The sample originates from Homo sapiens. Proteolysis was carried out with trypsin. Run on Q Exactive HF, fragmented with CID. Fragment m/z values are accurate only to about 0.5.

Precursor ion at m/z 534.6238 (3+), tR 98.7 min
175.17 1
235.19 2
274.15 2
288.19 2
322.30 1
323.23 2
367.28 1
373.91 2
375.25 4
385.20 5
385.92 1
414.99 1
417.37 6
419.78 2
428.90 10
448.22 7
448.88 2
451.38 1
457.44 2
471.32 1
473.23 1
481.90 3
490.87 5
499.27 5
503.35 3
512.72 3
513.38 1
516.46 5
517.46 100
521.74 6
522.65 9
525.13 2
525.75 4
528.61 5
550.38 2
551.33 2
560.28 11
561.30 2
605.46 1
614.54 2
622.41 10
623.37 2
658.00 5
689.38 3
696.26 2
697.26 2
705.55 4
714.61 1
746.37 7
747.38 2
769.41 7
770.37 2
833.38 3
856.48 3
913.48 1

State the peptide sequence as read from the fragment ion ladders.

The precursor at m/z 534.6238 with charge 3+ has a neutral mass of 1600.850 Da.

y series, C-terminal residue first, counted from water plus a proton (19.018):
y2 288.19: +269.17 = possibly L/I + R (order not shown)
y3 375.25: +87.06 = S
y4 503.35: +128.10 = Q
y5 560.28: +56.93 = G
y6 689.38: +129.10 = E
y7 746.37: +56.99 = G
y8 833.38: +87.01 = S
What remains between the final y ion and the whole peptide (MH+)? 768.48 = an unread stretch

Beginning at a proton (1.007), read the b ions from the N-terminus:
b2 551.33: +550.32 = possibly D + M, or F + V, or M(+15.99) + V, after taking off the terminal +304.21 (order not shown)
b3 622.41: +71.08 = A
b4 769.41: +147.00 = F
b5 856.48: +87.07 = S
b6 913.48: +57.00 = G

Together the steps give [550.32 Da]AFSGEGQS[269.17 Da], with each open stretch written as its mass.

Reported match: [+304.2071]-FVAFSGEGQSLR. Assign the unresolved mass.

Gap 550.32 -> [+304.2071]-FV (550.344)
Gap 269.17 -> LR (269.185)
Its calculated mass is 1600.853 Da, and the precursor gives 1600.850.

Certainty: very high
Peak annotations: y2+ (288.19); y7++ (373.91); y3+ (375.25); y8++ (417.37); b5++ (428.90); b6-H2O++ (448.22); y9++ (490.87); y4+ (503.35); b7-H2O++ (512.72); y10-H2O++ (517.46); b7++ (521.74); b8++ (550.38); b2+ (551.33); y5+ (560.28); y5+ iso1 (561.30); b3+ (622.41); b3+ iso1 (623.37); b10++ (658.00); y6+ (689.38); b11-H2O++ (705.55); y7+ (746.37); y7+ iso1 (747.38); b4+ (769.41); b4+ iso1 (770.37); y8+ (833.38); b5+ (856.48); b6+ (913.48)